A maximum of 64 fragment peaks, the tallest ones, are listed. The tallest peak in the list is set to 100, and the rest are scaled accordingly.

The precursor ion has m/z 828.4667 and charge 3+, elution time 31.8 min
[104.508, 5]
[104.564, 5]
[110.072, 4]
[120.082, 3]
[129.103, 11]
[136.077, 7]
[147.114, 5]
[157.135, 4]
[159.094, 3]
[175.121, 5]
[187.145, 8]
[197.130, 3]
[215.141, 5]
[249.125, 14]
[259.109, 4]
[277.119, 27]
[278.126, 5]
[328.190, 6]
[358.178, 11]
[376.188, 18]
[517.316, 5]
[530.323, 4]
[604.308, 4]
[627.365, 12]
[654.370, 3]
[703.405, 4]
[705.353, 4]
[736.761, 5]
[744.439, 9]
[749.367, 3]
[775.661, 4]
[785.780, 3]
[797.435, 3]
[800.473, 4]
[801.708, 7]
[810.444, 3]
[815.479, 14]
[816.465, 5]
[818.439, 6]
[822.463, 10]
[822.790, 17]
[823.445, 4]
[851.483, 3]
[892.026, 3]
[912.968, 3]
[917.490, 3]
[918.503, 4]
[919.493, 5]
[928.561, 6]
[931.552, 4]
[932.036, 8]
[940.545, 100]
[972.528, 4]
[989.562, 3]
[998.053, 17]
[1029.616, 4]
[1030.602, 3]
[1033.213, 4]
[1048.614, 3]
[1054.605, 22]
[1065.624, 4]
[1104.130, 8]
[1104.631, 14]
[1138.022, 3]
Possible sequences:
  EFVLDPGSRKPVETLANLTQLR - 99%
Theoretical neutral mass: 2482.3544 Da
Mass error: +9.6 ppm
Share of listed intensity explained: 70%
Source protein: CO dehydrogenase/acetyl-CoA synthase delta subunit, TIM barrel (DEACI_1303, A0A8S0VXF1)
Stretches of unproven order: E1-F2, G7-E13, N17-L18, T19-L21
Marked peaks: 175.121 y1 | 517.316 y4 | 744.439 y6 | 815.479 y7 | 928.561 y8 | 1029.616 y9 | 892.026 y16++ | 940.545 y17++ | 998.053 y18++ | 1054.605 y19++ | 703.405 y19+++ | 1104.130 y20++ | 277.119 b2 | 376.188 b3 | 604.308 b5 | 931.552 y17-H2O++ | 932.036 y17-NH3++ | 989.562 y18-NH3++ | 259.109 b2-H2O | 358.178 b3-H2O | 654.370 b12-H2O++ | 918.503 b17-H2O++ | 249.125 a2 | 822.463 precursor-H2O+++ | 822.790 precursor-NH3+++ | 187.145 internal-TL-CO | 197.130 internal-PV | 215.141 internal-TL | 328.190 internal-VLD | 120.082 imm. F | 1104.631 y20++ isotope

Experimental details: The sample was obtained from Acididesulfobacillus acetoxydans. Sample details: strain: DSM 29876; material: cells; medium: anoxic basal medium with glycerol and yeast extract; time: mid-exponential phase; treatment: nitrate as electron acceptor (20 mM nitrate). Proteolytic enzyme: trypsin. The instrument was Orbitrap Exploris 480, and the fragmentation method was HCD.